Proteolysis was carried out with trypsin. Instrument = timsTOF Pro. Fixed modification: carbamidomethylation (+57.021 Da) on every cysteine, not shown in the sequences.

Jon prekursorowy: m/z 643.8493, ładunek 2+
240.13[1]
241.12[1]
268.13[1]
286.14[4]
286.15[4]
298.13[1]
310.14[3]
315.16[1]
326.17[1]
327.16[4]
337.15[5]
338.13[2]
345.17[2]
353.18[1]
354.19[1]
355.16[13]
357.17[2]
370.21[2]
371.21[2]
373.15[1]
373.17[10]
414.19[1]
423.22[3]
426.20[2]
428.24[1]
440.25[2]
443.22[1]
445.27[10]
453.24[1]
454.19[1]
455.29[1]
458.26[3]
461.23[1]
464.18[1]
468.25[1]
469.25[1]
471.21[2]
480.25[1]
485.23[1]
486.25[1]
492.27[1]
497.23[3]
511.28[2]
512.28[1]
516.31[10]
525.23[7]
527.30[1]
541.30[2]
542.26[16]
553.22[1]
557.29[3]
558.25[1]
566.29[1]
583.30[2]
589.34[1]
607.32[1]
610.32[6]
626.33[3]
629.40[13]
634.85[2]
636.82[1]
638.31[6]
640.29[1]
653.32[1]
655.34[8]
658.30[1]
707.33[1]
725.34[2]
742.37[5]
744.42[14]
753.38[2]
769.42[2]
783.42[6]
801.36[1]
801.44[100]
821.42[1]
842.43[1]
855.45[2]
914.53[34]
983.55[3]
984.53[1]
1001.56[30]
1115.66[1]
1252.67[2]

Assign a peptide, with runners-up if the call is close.
GDLSIGDLANAIK - 0.99

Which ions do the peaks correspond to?
m/z 268.13: b3-H2O
m/z 286.14: b3
m/z 355.16: b4-H2O
m/z 357.17: int GDLA
m/z 370.21: int LANA
m/z 373.17: b4
m/z 414.19: int DLAN
m/z 428.24: y4-NH3
m/z 445.27: y4
m/z 458.26: a5
m/z 468.25: b5-H2O
m/z 486.25: b5
m/z 492.27: y10-H2O^2+
m/z 516.31: y5
m/z 629.40: y6
m/z 634.85: prec-H2O^2+
m/z 640.29: b7-H2O
m/z 658.30: b7
m/z 744.42: y7
m/z 753.38: b8-H2O
m/z 783.42: y8-H2O
m/z 801.44: y8
m/z 842.43: b9
m/z 914.53: y9
m/z 983.55: y10-H2O
m/z 984.53: y10-NH3
m/z 1001.56: y10

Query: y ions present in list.
y4, y5, y6, y7, y8, y9 and y10.

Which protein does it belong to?
Inter-alpha-trypsin inhibitor heavy chain H3-like isoform X1 (LOC113110941, A0A6P6QC87, Carassius auratus), residues 189 to 201 (not unique: other genes encoding it, 1).